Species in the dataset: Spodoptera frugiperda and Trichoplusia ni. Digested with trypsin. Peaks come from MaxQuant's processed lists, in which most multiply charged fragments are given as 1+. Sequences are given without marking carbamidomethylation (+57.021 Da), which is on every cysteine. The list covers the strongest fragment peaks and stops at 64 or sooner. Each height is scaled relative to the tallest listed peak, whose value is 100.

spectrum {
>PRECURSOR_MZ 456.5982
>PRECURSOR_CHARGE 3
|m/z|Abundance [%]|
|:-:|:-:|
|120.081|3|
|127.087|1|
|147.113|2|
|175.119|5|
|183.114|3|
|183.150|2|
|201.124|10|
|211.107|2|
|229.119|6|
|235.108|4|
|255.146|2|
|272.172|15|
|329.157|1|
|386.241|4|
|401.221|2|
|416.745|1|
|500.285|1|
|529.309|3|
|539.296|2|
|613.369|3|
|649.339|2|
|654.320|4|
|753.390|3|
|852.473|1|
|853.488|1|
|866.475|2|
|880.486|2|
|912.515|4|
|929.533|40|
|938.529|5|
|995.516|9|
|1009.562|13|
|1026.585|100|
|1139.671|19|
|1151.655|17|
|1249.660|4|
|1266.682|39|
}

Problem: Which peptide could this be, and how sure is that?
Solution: EVIPPFRPAVSR
How sure: 0.99

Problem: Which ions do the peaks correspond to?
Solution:
y9: 1026.585
y8: 929.533
y10: 1139.671
y9-NH3: 1009.562
a2: 201.124
b2: 229.119
y1: 175.119
y8-NH3: 912.515
y5: 529.309
Imm-F: 120.081
b2-H2O: 211.107
y7++: 416.745

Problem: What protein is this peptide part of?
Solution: Ribosomal protein S6 kinase (LOC113497899, A0A7E5VZH6, Trichoplusia ni), residues 399 to 410.

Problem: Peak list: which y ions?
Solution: y1, y5, y7, y8, y9 and y10.